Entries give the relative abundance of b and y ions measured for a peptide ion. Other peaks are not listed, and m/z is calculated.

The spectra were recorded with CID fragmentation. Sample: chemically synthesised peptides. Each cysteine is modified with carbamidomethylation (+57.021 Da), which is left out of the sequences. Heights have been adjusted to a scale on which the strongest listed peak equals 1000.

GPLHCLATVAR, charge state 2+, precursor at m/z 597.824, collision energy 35
175.119[17] y1
246.156[38] y2
259.158[3] y5++
268.166[19] b3
283.131[2] b5++
345.224[44] y3
375.192[20] b7++
395.716[18] y7++
405.224[160] b4
446.272[127] y4
464.245[1000] y8++
475.250[21] b9++
517.309[196] y5
520.787[146] y9++
565.255[167] b5
569.313[207] y10++
630.393[263] y6
678.339[112] b6
749.376[94] b7
790.424[719] y7
850.424[33] b8
927.483[262] y8
949.492[54] b9
1020.530[68] b10
1040.567[70] y9

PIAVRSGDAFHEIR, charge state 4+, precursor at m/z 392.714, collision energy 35
144.605[1] y2++
175.119[34] y1
185.440[10] y4+++
209.126[3] y3++
211.144[82] b2
234.462[3] y5+++
258.142[5] y6+++
269.179[14] b5++
277.656[235] y4++
282.181[14] b3
288.203[87] y2
296.484[4] y7+++
312.695[13] b6++
315.491[10] y8+++
341.206[15] b7++
344.502[13] y9+++
351.190[41] y5++
381.250[48] b4
384.537[206] b11+++
386.709[142] y6++
396.535[1] y10+++
398.719[49] b8++
417.246[219] y3
434.238[60] b9++
444.222[11] y7++
465.246[12] b13+++
490.932[1000] y13+++
507.772[23] b10++
516.249[39] y9++
537.351[10] b5
554.305[111] y4
576.301[15] b11++
594.299[5] y10++
624.383[1] b6
640.823[5] b12++
643.834[18] y11++
679.352[19] y12++
681.404[2] b7
697.365[3] b13++
701.373[8] y5
772.410[2] y6
796.431[4] b8
867.468[30] b9
887.437[1] y7
944.458[1] y8
1014.537[1] b10
1031.490[1] y9

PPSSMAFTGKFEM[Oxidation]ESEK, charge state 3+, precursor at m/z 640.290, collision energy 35
182.097[1] y3++
195.113[12] b2
276.155[16] y2
282.145[25] b3
320.136[2] y5++
363.187[71] y3
369.177[18] b4
384.658[2] y6++
458.192[51] y7++
492.230[45] y4
500.217[24] b5
502.747[24] b10++
522.239[34] y8++
550.750[168] y9++
571.254[64] b6
576.281[104] b11++
601.274[42] y10++
639.265[1] y5
640.803[1] b12++
674.808[27] y11++
710.327[62] y12++
714.320[21] b13++
718.323[83] b7
768.308[94] y6
775.847[41] y13++
778.842[60] b14++
819.363[201] y14++
819.371[201] b8
822.358[40] b15++
862.879[375] y15++
876.392[55] b9
886.879[110] b16++
911.405[1000] y16++
915.376[222] y7
1004.487[69] b10
1043.471[19] y8
1100.493[31] y9
1151.555[14] b11
1201.541[17] y10
1280.598[2] b12
1348.609[8] y11
1419.646[4] y12
1550.687[2] y13

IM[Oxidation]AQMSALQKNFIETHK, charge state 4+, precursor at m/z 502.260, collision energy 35
142.589[5] y2++
147.113[26] y1
172.092[17] y4+++
193.113[4] y3++
209.787[6] y5+++
261.127[145] b2
284.172[40] y2
314.177[67] y5++
332.164[36] b3
339.522[193] y8+++
382.208[63] y9+++
385.219[142] y3
387.711[83] y6++
419.903[306] y10+++
460.222[924] b4
472.593[314] y12+++
514.262[613] y4
516.273[87] y13+++
558.959[198] y14+++
559.788[90] b10++
572.809[539] y9++
591.263[207] b5
616.810[312] b11++
620.643[1000] b16+++
627.346[205] y5
629.351[807] y10++
631.650[523] y16+++
664.870[939] y11++
678.295[625] b6
690.344[497] b12++
708.386[420] y12++
749.332[196] b7
773.906[87] y13++
774.414[219] y6
837.935[30] y14++
862.416[20] b8
873.454[10] y15++
888.457[26] y7
990.475[11] b9
1118.570[8] b10

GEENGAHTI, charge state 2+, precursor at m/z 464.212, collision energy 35
132.102[4] y1
187.071[746] b2
233.150[94] y2
249.637[12] y5++
306.659[20] y6++
316.114[221] b3
348.141[13] b7++
370.208[470] y3
371.180[462] y7++
398.665[179] b8++
430.157[282] b4
435.701[84] y8++
441.246[518] y4
487.178[82] b5
498.267[564] y5
558.215[97] b6
612.310[704] y6
695.274[126] b7
741.353[1000] y7
796.322[86] b8

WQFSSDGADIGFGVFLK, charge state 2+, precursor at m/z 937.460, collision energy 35
260.197[1] y2
315.145[165] b2
407.265[178] y3
440.768[2] y8++
462.214[188] b3
498.282[9] y9++
506.334[30] y4
549.246[44] b4
562.311[6] y11++
563.355[178] y5
636.278[28] b5
663.340[19] y13++
706.856[24] y14++
710.424[129] y6
751.305[164] b6
767.445[780] y7
780.391[186] y15++
808.326[58] b7
844.420[89] y16++
879.363[120] b8
880.529[426] y8
994.390[190] b9
995.556[389] y9
1066.593[165] y10
1107.474[269] b10
1123.615[515] y11
1164.496[41] b11
1238.642[435] y12
1311.564[90] b12
1325.674[344] y13
1368.585[21] b13
1412.706[523] y14
1467.654[205] b14
1559.774[1000] y15
1614.722[61] b15
1687.833[8] y16
1727.806[76] b16

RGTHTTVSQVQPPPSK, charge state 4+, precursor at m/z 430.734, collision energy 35
147.113[6] y1
151.417[1] b4+++
158.092[4] b3++
166.102[4] y3++
185.100[13] b5+++
214.130[6] b2
234.145[4] y2
251.805[1] b7+++
263.155[98] y5++
277.146[7] b5++
315.178[9] b3
323.502[52] b9+++
327.184[37] y6++
327.670[37] b6++
331.198[19] y3
356.525[583] b10+++
376.719[41] y7++
377.204[41] b7++
399.211[980] b11+++
452.236[10] b4
469.253[3] y13+++
484.749[842] b9++
525.274[1000] b15+++
525.303[1000] y5
534.283[417] b10++
553.284[57] b5
584.322[9] y11++
598.313[128] b11++
653.362[71] y6
654.332[27] b6
695.365[1] b13++
703.375[1] y13++
743.892[1] b14++
752.430[3] y7
753.400[2] b7
840.432[1] b8
967.521[1] y9
968.491[1] b9
1067.559[1] b10

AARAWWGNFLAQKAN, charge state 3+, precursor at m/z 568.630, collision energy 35
204.098[6] y2
230.629[5] y4++
266.148[12] y5++
278.653[2] b5++
299.183[10] b3
322.690[43] y6++
332.193[48] y3
370.220[7] b4
371.693[9] b6++
396.224[57] y7++
400.204[11] b7++
453.246[27] y8++
457.225[33] b8++
460.251[153] y4
481.756[18] y9++
531.289[1000] y5
556.299[57] b5
587.301[252] b10++
622.820[217] b11++
644.373[249] y6
667.836[10] y11++
686.849[73] b12++
703.354[4] y12++
742.378[32] b6
750.897[154] b13++
781.405[3] y13++
786.415[645] b14++
791.441[32] y7
799.400[23] b7
905.484[6] y8
913.443[43] b8
962.505[6] y9
1060.511[55] b9
1148.585[1] y10
1173.595[8] b10
1244.632[2] b11
1372.691[1] b12

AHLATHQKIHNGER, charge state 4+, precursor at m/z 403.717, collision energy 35
175.119[47] y1
181.095[48] y3++
197.116[5] b4++
209.103[297] b2
211.115[11] b6+++
238.117[23] y4++
242.461[10] y6+++
285.159[18] y7+++
296.500[2] b8+++
304.162[32] y2
316.169[68] b6++
322.187[124] b3
334.194[18] b9+++
361.183[101] y3
363.188[35] y6++
373.532[93] y9+++
379.881[182] b10+++
380.198[182] b7++
393.224[240] b4
407.215[49] y10+++
417.895[74] b11+++
427.236[84] y7++
430.894[223] y11+++
436.902[46] b12+++
444.246[63] b8++
468.588[1000] y12+++
475.226[159] y4
479.916[89] b13+++
491.265[120] y8++
494.272[33] b5
500.788[46] b9++
514.275[87] y13+++
559.794[28] y9++
569.317[48] b10++
610.318[30] y10++
612.285[27] y5
626.339[3] b11++
631.331[25] b6
645.837[18] y11++
719.371[1] b13++
725.369[6] y6
759.390[2] b7
853.464[2] y7
981.522[2] y8

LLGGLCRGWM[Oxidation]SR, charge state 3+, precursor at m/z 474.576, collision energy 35
175.119[2] y1
205.097[1] y3++
227.175[74] b2
262.151[2] y2
284.197[6] b3
298.136[1] y4++
341.218[3] b4
404.698[2] y6++
409.186[2] y3
414.231[2] b8++
454.302[11] b5
484.713[22] y7++
507.271[2] b9++
541.255[14] y8++
569.766[25] y9++
580.789[10] b10++
598.277[1000] y10++
614.333[2] b6
624.305[1] b11++
652.287[4] y5
654.819[103] y11++
770.434[1] b7
1138.524[1] y9

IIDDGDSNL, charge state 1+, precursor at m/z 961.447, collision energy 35
333.177[5] y3
342.202[29] b3
457.229[57] b4
505.225[105] y5
514.251[56] b5
620.252[287] y6
629.278[505] b6
716.310[519] b7
735.279[577] y7
830.353[1000] b8
848.363[248] y8

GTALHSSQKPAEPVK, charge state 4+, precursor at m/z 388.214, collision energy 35
147.113[9] y1
159.076[40] b2
172.121[2] y3++
230.114[1] b3
240.632[4] b5++
246.181[2] y2
272.160[1] y5++
284.148[1] b6++
320.687[16] y6++
327.664[2] b7++
328.522[1] y9+++
336.514[1] b10+++
343.198[15] b4
343.234[15] y3
357.533[14] y10+++
360.193[6] b11+++
391.693[5] b8++
403.207[26] b12+++
403.219[26] y11+++
435.558[10] b13+++
440.914[98] y12+++
448.764[5] y8++
455.741[1] b9++
464.593[1000] y13+++
468.581[17] b14+++
472.277[7] y4
480.257[8] b5
492.280[22] y9++
498.275[13] y14+++
504.267[1] b10++
535.796[43] y10++
539.786[1] b11++
543.314[4] y5
567.289[1] b6
604.307[11] b12++
604.325[11] y11++
640.366[10] y6
654.321[1] b7
696.386[1] y13++
702.367[1] b14++
768.461[1] y7
782.379[1] b8
896.520[1] y8

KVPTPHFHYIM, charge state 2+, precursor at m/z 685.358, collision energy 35
228.171[79] b2
262.166[9] b5++
263.142[57] y2
325.223[28] b3
330.695[11] b6++
404.229[8] b7++
424.200[50] y6++
426.206[416] y3
426.271[416] b4
472.726[110] y7++
472.759[110] b8++
523.250[74] y8++
523.324[74] b5
554.290[432] b9++
563.265[221] y4
571.776[652] y9++
610.832[1000] b10++
621.310[597] y10++
660.383[104] b6
710.333[87] y5
807.451[107] b7
847.392[140] y6
944.445[517] y7
944.510[517] b8
1045.492[37] y8
1107.573[80] b9
1142.545[786] y9
1220.657[10] b10
1241.614[106] y10

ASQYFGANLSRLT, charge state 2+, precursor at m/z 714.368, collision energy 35
233.150[61] y2
287.135[27] b3
352.208[1] y6++
389.251[150] y3
450.198[82] b4
476.283[256] y4
571.304[18] y10++
589.367[1000] y5
597.267[154] b5
598.296[647] b11++
635.333[92] y11++
654.288[30] b6
654.838[861] b12++
678.849[20] y12++
703.410[122] y6
725.325[30] b7
774.447[64] y7
831.468[348] y8
839.368[41] b8
952.452[179] b9
978.537[235] y9
1039.484[87] b10
1141.600[111] y10
1195.585[333] b11
1269.659[1] y11
1308.670[9] b12